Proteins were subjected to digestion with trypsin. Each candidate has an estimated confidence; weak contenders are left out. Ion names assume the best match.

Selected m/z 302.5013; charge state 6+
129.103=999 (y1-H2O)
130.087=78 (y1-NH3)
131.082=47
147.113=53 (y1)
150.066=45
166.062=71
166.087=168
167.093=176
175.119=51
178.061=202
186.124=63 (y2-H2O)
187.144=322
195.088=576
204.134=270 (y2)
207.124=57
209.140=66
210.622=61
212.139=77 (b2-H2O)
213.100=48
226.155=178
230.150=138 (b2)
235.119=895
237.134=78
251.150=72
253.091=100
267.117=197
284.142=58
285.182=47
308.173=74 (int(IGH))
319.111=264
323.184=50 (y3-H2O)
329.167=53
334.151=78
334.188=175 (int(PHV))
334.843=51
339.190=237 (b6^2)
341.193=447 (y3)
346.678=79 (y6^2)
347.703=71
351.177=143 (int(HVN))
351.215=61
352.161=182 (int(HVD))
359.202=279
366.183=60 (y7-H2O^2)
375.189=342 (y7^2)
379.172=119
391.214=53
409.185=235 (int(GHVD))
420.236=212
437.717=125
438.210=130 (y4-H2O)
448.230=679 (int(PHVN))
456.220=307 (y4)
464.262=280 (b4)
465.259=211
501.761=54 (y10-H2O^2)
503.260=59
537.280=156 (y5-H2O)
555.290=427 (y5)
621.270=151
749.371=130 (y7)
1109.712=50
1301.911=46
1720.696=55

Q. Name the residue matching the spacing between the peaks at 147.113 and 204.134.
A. A residue mass of 57.021, that of glycine (G), matches the observed gap of 57.021.

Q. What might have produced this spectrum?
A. TKPHVNIGTIGHVDHGK 99%

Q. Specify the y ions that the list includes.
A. y1, y2, y3, y4, y5, y6 and y7.

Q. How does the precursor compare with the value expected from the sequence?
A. The theoretical value, m/z 302.5014, yields a relative error of -0.2 ppm.

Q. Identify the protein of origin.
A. Elongation factor Tu (tuf, P56003, Helicobacter pylori), residues 9 to 25.